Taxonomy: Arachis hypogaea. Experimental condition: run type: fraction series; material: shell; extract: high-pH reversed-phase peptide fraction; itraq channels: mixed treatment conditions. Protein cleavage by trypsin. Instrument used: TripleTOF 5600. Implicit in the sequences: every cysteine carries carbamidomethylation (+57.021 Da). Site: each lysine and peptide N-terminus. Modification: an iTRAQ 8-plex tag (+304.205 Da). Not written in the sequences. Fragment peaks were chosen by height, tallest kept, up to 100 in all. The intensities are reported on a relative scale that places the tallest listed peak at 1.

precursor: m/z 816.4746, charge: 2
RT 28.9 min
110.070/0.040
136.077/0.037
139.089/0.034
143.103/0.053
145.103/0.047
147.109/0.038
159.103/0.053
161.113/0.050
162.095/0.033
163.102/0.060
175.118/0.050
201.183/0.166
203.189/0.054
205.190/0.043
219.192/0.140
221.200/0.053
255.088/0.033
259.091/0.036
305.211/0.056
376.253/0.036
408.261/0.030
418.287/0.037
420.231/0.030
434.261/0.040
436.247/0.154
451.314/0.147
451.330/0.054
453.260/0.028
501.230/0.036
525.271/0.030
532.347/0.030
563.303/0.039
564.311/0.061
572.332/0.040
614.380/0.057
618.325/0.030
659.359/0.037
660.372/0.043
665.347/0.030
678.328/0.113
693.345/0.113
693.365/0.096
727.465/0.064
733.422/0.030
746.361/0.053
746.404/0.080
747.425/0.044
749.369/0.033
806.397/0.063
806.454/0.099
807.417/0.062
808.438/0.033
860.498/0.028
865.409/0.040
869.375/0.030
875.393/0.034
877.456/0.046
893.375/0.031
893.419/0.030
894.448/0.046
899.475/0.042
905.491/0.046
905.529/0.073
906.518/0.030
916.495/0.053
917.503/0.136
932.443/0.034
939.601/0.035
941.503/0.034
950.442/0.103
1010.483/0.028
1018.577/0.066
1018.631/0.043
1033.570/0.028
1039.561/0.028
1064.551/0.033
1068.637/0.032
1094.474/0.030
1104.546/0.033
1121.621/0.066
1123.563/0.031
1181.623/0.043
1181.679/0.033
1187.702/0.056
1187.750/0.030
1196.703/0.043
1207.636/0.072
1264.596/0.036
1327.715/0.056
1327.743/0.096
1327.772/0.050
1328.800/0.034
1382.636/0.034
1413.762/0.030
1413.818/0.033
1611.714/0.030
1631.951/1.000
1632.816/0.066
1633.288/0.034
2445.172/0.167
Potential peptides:
1. MQELVLYK	99%
Modifications: only the fixed ones
Formula: C61[13C]14H126N16[15N]2O19S
Precursor error: -14.2 ppm
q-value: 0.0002
Measured neutral mass: 1630.935 Da
Residues the ladder does not order: L4-V5
Interpreted peaks: 136.08 immonium Y, 305.21 intact tag, 408.26 a1, 436.25 b1, 451.31 y1, 564.31 b2, 614.38 y2, 665.35 a3, 693.35 b3, 727.47 y3, 905.49 b5, 939.60 y5, 1018.58 b6, 1068.64 y6, 1181.62 b7, 1196.70 y7, 1631.95 precursor